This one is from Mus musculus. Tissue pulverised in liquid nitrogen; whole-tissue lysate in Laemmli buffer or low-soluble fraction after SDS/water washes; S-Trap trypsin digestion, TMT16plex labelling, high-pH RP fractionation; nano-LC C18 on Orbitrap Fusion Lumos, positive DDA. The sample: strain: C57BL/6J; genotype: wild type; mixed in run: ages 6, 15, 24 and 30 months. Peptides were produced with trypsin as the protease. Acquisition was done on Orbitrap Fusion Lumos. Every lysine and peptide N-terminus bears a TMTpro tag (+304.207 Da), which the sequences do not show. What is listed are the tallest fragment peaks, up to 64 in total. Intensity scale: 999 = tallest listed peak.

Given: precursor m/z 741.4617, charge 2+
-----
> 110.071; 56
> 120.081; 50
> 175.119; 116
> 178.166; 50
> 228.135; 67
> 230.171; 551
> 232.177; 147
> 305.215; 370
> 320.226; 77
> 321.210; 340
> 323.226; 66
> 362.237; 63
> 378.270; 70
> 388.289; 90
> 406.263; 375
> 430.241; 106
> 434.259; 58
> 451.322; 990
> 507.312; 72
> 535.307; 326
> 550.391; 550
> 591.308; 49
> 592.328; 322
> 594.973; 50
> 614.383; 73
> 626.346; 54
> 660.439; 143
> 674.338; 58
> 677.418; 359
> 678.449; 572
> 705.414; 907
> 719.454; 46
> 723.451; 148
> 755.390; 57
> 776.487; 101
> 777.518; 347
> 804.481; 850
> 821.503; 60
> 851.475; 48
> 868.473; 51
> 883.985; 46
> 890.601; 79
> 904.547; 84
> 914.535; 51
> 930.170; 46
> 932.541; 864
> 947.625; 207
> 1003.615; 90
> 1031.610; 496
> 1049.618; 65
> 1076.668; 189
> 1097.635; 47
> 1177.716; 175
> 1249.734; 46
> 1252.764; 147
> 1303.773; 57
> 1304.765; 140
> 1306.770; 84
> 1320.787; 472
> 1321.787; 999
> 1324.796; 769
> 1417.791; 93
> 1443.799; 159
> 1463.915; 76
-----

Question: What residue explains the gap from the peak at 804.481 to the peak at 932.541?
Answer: The gap is 128.060, which matches glutamine (Q), residue mass 128.059.

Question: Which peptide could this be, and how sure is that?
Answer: TEGLVQVK, 99%

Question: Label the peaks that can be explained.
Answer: 451.322 -> y1+; 705.414 -> b4+; 932.541 -> b6+; 804.481 -> b5+; 678.449 -> y3+; 550.391 -> y2+; 1031.610 -> b7+; 406.263 -> b1+; 305.215 -> tag ion; 677.418 -> a4+; 777.518 -> y4+; 535.307 -> b2+; 592.328 -> b3+; 947.625 -> y6+; 1076.668 -> y7+; 660.439 -> y3-H2O+; 776.487 -> a5+; 1003.615 -> a7+; 904.547 -> a6+; 890.601 -> y5+; 507.312 -> a2+; 378.270 -> a1+; 228.135 -> int(VQ); 914.535 -> b6-H2O+